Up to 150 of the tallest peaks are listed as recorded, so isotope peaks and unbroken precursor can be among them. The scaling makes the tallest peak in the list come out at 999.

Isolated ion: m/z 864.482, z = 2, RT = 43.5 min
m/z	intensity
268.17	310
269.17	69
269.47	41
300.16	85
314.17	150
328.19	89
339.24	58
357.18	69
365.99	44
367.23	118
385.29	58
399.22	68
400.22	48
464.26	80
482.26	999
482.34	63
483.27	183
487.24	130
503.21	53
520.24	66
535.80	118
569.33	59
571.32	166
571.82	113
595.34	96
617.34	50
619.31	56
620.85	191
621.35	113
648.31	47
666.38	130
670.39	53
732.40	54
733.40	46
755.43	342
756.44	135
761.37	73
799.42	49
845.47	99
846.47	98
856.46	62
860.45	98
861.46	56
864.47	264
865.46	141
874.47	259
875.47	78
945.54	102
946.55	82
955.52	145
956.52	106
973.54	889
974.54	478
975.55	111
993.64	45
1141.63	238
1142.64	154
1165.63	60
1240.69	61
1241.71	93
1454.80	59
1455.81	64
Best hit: VLLQDFTGVPAVVDLAA
Estimated confidence: strong
Modified residues: none | Monoisotopic mass: 1726.9505 Da | Intensity explained: 63% | Cleavages seen: 6 of 16 | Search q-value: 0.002 | Protein's organism: Myxococcus xanthus | Measured neutral mass: 1726.949 Da | Stretches of unproven order: V1-D5, F6-G8, P10-A11, V13-D14, L15-A17
Fragment matches:
m/z 755.43: y_8
m/z 569.33: b_5
m/z 874.47: b_8
m/z 973.54: b_9
m/z 1141.63: b_11
m/z 1240.69: b_12
m/z 1454.80: b_14
m/z 799.42: b_7-H2O
m/z 856.46: b_8-H2O
m/z 955.52: b_9-H2O
m/z 846.47: a_8
m/z 945.54: a_9
m/z 268.17: internal-VPA
m/z 300.16: internal-DLA
m/z 314.17: internal-VVD
m/z 357.18: internal-LQD
m/z 367.23: internal-VPAV
m/z 399.22: internal-VDLA
m/z 482.26: internal-PAVVD
m/z 595.34: internal-PAVVDL
m/z 269.17: internal-VPA 13C
m/z 483.27: internal-PAVVD 13C
m/z 875.47: b_8 13C
m/z 956.52: b_9-H2O 13C
m/z 974.54: b_9 13C
m/z 1142.64: b_11 13C
m/z 1455.81: b_14 13C

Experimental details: In terms of species, the sample is from Myxococcus xanthus DK 1622. Conditions of this sample: strain: DK1622 background; material: cells. Digested with trypsin. Measured on Orbitrap Exploris 480 (HCD).